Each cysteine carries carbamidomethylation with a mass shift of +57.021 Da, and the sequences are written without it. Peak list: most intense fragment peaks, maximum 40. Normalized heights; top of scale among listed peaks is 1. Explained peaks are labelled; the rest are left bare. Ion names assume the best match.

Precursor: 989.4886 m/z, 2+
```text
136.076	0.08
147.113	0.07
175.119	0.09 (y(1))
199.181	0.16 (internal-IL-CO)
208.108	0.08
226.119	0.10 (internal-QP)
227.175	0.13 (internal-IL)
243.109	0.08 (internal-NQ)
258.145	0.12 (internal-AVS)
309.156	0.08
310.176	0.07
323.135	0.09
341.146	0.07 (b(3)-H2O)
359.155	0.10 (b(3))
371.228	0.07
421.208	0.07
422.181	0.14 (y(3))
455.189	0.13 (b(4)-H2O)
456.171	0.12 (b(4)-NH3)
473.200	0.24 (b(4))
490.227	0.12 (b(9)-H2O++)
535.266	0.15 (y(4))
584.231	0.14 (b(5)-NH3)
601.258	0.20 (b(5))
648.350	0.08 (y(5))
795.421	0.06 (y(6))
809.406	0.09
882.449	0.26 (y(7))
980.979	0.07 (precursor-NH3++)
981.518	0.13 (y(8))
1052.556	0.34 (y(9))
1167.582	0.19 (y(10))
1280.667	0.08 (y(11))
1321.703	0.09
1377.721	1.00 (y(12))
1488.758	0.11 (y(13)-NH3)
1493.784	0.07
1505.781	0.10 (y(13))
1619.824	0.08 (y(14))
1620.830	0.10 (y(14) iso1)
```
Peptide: DDKNQPLDAVSFILSCR - 99%
Modifications: only the fixed ones; Calculated mass: 1976.9626 Da; Precursor error: +0.0 ppm; Matched intensity: 84%; Bonds covered: 13 of 16; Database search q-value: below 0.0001; Taxon: Aliivibrio salmonicida; Measured neutral mass: 1976.963 Da; Order taken from the database: D1-K3, S15-C16

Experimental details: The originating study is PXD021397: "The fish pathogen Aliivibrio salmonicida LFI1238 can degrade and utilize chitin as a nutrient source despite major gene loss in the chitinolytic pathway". Origin (species): Aliivibrio salmonicida LFI1238. Experimental condition: strain: LFI1238; medium: minimal medium with 1% beta-chitin as sole carbon source; time: mid-exponential phase. The peptides come from proteins digested with trypsin. The spectra come from Q Exactive, and fragmentation was by HCD.